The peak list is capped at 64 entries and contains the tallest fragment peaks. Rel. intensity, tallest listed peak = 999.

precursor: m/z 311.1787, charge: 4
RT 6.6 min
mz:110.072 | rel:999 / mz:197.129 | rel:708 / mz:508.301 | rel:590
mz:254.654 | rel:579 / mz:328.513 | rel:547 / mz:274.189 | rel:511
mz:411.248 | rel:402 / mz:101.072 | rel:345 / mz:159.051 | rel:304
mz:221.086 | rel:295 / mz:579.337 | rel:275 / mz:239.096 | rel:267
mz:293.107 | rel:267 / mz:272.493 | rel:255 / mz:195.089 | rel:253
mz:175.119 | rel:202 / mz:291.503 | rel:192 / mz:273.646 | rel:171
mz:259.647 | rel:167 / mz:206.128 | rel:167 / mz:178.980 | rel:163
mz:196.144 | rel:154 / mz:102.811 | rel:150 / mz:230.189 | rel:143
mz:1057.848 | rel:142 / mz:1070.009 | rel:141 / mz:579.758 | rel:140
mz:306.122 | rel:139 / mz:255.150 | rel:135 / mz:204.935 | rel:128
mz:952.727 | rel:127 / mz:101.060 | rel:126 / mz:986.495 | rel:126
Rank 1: QLQGHVAPHVR
Estimated confidence: 99%
Formula: C54H88N20O14
Calculated mass: 1240.6789 Da
Error: +5.5 ppm
Intensity explained: 53%
Bond coverage: 7 of 10
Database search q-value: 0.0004
From protein: Glycerol-3-phosphate dehydrogenase [NAD(+)] 2, mitochondrial (GPD2, P41911)
Location: 185-195
Protein's organism: Saccharomyces cerevisiae
Observed mass: 1240.686 Da
What each peak is:
mz:110.072 | rel:999 | label:immonium H / mz:197.129 | rel:708 | label:unassigned / mz:508.301 | rel:590 | label:y4
mz:254.654 | rel:579 | label:y4^2+ / mz:328.513 | rel:547 | label:unassigned / mz:274.189 | rel:511 | label:y2
mz:411.248 | rel:402 | label:y3 / mz:101.072 | rel:345 | label:a1 / mz:159.051 | rel:304 | label:unassigned
mz:221.086 | rel:295 | label:unassigned / mz:579.337 | rel:275 | label:y5 / mz:239.096 | rel:267 | label:unassigned
mz:293.107 | rel:267 | label:unassigned / mz:272.493 | rel:255 | label:y7^3+ / mz:195.089 | rel:253 | label:int(GH)
mz:175.119 | rel:202 | label:y1 / mz:291.503 | rel:192 | label:y8^3+ / mz:273.646 | rel:171 | label:b5-18^2+
mz:259.647 | rel:167 | label:unassigned / mz:206.128 | rel:167 | label:y3^2+ / mz:178.980 | rel:163 | label:unassigned
mz:196.144 | rel:154 | label:unassigned / mz:102.811 | rel:150 | label:unassigned / mz:230.189 | rel:143 | label:unassigned
mz:1057.848 | rel:142 | label:unassigned / mz:1070.009 | rel:141 | label:unassigned / mz:579.758 | rel:140 | label:unassigned
mz:306.122 | rel:139 | label:unassigned / mz:255.150 | rel:135 | label:unassigned / mz:204.935 | rel:128 | label:unassigned
mz:952.727 | rel:127 | label:unassigned / mz:101.060 | rel:126 | label:unassigned / mz:986.495 | rel:126 | label:unassigned

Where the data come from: Sample: Saccharomyces cerevisiae. Sample details: material: mitochondria; genotype: fmp40 deletion; method: Orbitrap Exploris 480, DDA positive mode. Digestion of the proteins employed trypsin. Dissociation method: HCD.